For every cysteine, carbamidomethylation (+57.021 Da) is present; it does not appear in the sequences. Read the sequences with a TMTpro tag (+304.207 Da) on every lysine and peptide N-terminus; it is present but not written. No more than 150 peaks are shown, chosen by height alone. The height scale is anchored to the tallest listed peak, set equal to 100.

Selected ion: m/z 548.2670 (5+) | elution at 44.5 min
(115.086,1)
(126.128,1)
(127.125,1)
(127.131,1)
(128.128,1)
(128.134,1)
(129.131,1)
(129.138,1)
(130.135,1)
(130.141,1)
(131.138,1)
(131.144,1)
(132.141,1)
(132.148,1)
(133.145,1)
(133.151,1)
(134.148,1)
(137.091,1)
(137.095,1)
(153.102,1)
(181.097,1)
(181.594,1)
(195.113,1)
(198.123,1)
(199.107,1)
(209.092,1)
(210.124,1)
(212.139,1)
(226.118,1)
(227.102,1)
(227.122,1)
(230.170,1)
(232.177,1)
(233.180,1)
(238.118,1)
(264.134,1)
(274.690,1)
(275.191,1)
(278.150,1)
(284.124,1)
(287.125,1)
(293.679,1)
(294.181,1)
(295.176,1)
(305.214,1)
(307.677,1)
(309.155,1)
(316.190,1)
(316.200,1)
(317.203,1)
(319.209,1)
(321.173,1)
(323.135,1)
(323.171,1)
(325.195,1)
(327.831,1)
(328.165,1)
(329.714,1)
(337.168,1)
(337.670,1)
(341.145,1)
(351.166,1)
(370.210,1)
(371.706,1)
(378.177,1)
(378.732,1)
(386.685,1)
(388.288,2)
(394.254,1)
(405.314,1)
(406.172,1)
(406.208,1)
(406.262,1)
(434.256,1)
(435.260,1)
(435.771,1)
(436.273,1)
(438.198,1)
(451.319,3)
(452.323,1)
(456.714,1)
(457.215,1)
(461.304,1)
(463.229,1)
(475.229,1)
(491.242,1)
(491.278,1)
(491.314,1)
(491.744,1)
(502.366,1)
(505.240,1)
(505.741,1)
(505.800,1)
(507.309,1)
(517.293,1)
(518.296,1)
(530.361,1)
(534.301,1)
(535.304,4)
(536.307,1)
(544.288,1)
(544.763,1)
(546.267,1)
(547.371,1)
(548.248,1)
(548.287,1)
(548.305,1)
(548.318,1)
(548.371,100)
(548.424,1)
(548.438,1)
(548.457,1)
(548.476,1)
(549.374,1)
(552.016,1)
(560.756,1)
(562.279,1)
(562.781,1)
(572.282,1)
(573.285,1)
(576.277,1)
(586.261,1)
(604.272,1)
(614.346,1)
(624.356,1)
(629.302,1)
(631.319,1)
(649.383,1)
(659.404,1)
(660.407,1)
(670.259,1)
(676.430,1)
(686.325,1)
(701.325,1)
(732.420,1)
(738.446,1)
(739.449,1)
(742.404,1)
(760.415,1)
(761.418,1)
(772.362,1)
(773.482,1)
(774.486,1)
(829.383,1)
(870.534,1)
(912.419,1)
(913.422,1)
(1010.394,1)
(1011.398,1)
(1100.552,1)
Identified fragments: {"126.128": "tag reporter", "127.125": "tag reporter", "127.131": "tag reporter", "128.128": "tag reporter", "128.134": "tag reporter", "129.131": "tag reporter", "129.138": "tag reporter", "130.135": "tag reporter", "130.141": "tag reporter", "131.138": "tag reporter", "131.144": "tag reporter", "132.141": "tag reporter", "132.148": "tag reporter", "133.145": "tag reporter", "133.151": "tag reporter", "134.148": "tag reporter", "181.097": "int TP-H2O", "195.113": "int PP", "198.123": "int PQ-CO", "199.107": "int TP", "209.092": "int PE-H2O", "226.118": "int PQ", "227.102": "int PE", "227.122": "int PQ iso1", "274.690": "y2^2", "275.191": "y2^2 iso1", "284.124": "int PEG", "305.214": "cleaved tag", "309.155": "int GGPP", "323.171": "int PQP", "341.145": "int PEGG", "378.732": "y4-NH3^2", "406.262": "a1", "434.256": "b1", "435.260": "b1 iso1", "435.771": "y5^2", "436.273": "y5^2 iso1", "438.198": "int PEGGP", "451.319": "y1", "452.323": "y1 iso1", "505.800": "y7-H3PO4^2", "507.309": "a2", "517.293": "b2-H2O", "518.296": "b2-H2O iso1", "530.361": "y2-H2O", "535.304": "b2", "536.307": "b2 iso1", "614.346": "b3-H2O", "659.404": "y3-NH3", "660.407": "y3-NH3 iso1", "676.430": "y3", "732.420": "a4", "742.404": "b4-H2O", "760.415": "b4", "761.418": "b4 iso1", "773.482": "y4", "774.486": "y4 iso1", "870.534": "y5", "1100.552": "b8"}
Peptide call: ETPQPEGGPPS[+79.9663]PAGT[+79.9663]PPQPK (confidence 0.99)
Modifications: phosphorylation on S11 and phosphorylation on T15
Molecular formula: C102[13C]14H185N25[15N]4O42P2
Calculated monoisotopic mass: 2736.3058 Da
Precursor mass error: -2.6 ppm
Share of listed intensity explained: 22%
Backbone bonds with an ion: 9 of 19
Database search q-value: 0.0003
Protein match: Junctophilin-2 (Jph2, Q9ET78)
Position in protein: 469-488
Taxon: Mus musculus
Observed mass: 2736.299 Da
Order not shown by the fragments: P3-Q4, P5-G8, P9-T15

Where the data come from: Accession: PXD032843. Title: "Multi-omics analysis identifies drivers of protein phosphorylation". The biological source of the sample is Mus musculus. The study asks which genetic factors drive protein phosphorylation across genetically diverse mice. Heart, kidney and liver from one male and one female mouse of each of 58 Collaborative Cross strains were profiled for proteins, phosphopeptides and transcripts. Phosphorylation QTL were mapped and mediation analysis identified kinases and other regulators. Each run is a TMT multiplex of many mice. The sample: strain: Collaborative Cross strains (mixed in multiplex); material: heart; treatment: fasted 6 hours; extract: Fe-NTA phosphopeptide enrichment; multiplexed samples: male and female mice of 58 Collaborative Cross strains plus pooled reference. The proteins were cleaved with trypsin. Fragmentation used: HCD.